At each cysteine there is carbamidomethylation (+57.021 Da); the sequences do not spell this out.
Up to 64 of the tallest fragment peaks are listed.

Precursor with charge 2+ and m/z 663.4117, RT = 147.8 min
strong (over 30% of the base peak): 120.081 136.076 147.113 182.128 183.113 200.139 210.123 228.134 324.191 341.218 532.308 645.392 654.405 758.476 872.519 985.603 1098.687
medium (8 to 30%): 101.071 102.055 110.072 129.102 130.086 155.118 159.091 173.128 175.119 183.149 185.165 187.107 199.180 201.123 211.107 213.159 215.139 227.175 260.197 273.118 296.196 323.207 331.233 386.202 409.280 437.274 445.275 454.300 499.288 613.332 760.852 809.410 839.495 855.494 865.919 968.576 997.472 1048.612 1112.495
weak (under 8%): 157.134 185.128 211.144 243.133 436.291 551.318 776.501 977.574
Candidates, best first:
1) QVLINLLSNAIK, probability 35%
2) QVLLNLLSNAIK, probability 30%
3) QVILNILSNAIK, probability 30%
Neutral mass: 1324.809 Da
Explained peaks (best match): 147.113 -> y1, 260.197 -> y2, 331.233 -> y3, 445.275 -> y4, 532.308 -> y5, 645.392 -> y6, 758.476 -> y7, 872.519 -> y8, 985.603 -> y9, 1098.687 -> y10, 228.134 -> b2, 341.218 -> b3, 454.300 -> b4, 129.102 -> y1-18, 130.086 -> y1-17, 855.494 -> y8-17, 968.576 -> y9-17, 210.123 -> b2-18, 211.107 -> b2-17, 323.207 -> b3-18, 324.191 -> b3-17, 436.291 -> b4-18, 437.274 -> b4-17, 551.318 -> b5-17, 776.501 -> b7-18, 977.574 -> b9-18, 1048.612 -> b10-18, 101.071 -> a1, 200.139 -> a2, 654.405 -> precursor-18^2+, 157.134 -> AI-28 internal, 173.128 -> LS-28 internal, 183.113 -> LS-18 internal, 185.128 -> AI internal, 185.165 -> VL-28 internal, 199.180 -> LI-28 internal, 201.123 -> LS internal, 213.159 -> VL internal, 227.175 -> LI internal, 273.118 -> SNA internal, 386.202 -> LSNA internal

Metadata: Recorded for this sample: organism: microbial mat metagenome (Epsilon- and Gammaproteobacteria); material: filamentous microbial biofilm; setting: shallow-water marine gas vent, about 3 m depth; extract: total protein, Laemmli buffer and urea, in-gel trypsin digest; method: label-free nanoLC-MS/MS, C18, Q Exactive HF, data-dependent acquisition. Proteins were proteolysed with trypsin.